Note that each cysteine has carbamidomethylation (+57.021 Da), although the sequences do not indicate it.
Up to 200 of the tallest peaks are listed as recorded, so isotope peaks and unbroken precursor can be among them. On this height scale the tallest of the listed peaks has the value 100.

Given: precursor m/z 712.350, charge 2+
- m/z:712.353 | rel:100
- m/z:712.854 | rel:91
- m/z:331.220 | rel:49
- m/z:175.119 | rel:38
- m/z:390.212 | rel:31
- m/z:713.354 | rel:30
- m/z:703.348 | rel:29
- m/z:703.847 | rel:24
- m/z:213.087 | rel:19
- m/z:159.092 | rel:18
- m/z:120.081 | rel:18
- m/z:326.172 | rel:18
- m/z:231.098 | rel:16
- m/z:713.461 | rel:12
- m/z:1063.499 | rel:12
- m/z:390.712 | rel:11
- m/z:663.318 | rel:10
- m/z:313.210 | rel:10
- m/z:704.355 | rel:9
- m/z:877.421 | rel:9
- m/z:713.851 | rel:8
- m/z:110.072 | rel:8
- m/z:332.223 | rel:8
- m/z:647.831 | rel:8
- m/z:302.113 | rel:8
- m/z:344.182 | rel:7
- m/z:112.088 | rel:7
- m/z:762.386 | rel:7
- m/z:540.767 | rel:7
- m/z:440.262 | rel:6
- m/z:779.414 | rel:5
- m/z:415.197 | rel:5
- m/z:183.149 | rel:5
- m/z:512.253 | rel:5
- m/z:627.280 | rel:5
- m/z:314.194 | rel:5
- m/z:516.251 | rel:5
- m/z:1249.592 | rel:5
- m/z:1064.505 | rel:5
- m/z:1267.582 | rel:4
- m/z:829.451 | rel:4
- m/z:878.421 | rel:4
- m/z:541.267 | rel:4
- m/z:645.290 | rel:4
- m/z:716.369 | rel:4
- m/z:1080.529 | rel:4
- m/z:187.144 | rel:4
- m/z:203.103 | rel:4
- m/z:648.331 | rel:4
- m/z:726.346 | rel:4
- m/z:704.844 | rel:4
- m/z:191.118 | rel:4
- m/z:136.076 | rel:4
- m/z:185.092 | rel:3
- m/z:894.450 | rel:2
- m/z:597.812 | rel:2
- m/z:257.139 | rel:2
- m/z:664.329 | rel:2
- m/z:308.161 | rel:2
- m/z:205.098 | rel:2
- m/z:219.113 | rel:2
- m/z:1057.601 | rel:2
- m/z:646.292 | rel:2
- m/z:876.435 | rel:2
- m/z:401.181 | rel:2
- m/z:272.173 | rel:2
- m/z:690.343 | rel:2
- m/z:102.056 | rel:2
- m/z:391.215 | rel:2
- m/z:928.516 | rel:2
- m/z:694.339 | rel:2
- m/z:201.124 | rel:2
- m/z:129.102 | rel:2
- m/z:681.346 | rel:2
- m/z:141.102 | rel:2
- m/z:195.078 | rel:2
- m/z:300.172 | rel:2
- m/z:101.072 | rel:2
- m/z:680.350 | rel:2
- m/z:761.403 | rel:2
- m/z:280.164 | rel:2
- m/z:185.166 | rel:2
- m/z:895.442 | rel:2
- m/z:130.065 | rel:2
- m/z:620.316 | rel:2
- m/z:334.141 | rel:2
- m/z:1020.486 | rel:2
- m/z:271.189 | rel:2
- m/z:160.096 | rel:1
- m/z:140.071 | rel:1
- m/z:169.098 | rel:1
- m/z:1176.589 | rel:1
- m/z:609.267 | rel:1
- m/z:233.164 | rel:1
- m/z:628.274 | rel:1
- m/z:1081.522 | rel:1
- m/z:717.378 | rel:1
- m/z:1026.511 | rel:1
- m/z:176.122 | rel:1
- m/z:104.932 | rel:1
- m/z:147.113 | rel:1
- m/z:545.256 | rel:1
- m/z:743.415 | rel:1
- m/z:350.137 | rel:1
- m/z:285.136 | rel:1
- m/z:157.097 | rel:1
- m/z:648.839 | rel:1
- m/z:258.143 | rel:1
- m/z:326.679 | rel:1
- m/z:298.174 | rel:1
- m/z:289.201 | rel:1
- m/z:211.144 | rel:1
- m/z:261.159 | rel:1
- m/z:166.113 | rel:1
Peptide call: ETIWDVFSDRR
Confidence: almost certain, 99%
Calculated monoisotopic mass: 1422.6892 Da
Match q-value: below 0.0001
Protein's organism: Paracoccus denitrificans
Precursor neutral mass: 1422.685 Da
Matched peaks:
parent++: 712.353
parent++ isotope: 712.854
y2: 331.220
y1: 175.119
y6++: 390.212
parent++ 2nd isotope: 713.354
parent-H2O++: 703.348
parent-H2O++ isotope: 703.847
b2-H2O: 213.087
imm W: 159.092
imm F: 120.081
b3-H2O: 326.172
b2: 231.098
y8-NH3: 1063.499
y6++ isotope: 390.712
y5-NH3: 663.318
y2-H2O: 313.210
parent-H2O++ 2nd isotope: 704.355
y7-NH3: 877.421
parent++ 3rd isotope: 713.851
y2 isotope: 332.223
y10++: 647.831
int(WD): 302.113
b3: 344.182
imm R-NH3: 112.088
y6-NH3: 762.386
y8++: 540.767
y6: 779.414
int(IWD): 415.197
b4-H2O: 512.253
b5-H2O: 627.280
y2-NH3: 314.194
y4-NH3: 516.251
b10: 1249.592
y8-NH3 isotope: 1064.505
y7-NH3 isotope: 878.421
y8++ isotope: 541.267
b5: 645.290
y8: 1080.529
a2: 203.103
y10++ isotope: 648.331
b6-H2O: 726.346
y7: 894.450
b5 isotope: 646.292
y7-H2O: 876.435
int(WDV): 401.181
a1: 102.056
y6++ 2nd isotope: 391.215
int(IW): 300.172
y5: 680.350
y6-H2O: 761.403
imm W isotope: 160.096
y9-NH3: 1176.589
y1 isotope: 176.122
int(FSD): 350.137

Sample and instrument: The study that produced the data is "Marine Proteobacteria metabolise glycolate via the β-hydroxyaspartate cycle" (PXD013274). The sample derives from Paracoccus denitrificans PD1222. Conditions of this sample: strain: PD1222; material: cells; time: mid-exponential phase; extract: SDS lysate, tryptic peptides (SP3). Cleavage enzyme: trypsin. Tandem mass spectra were obtained on Q Exactive.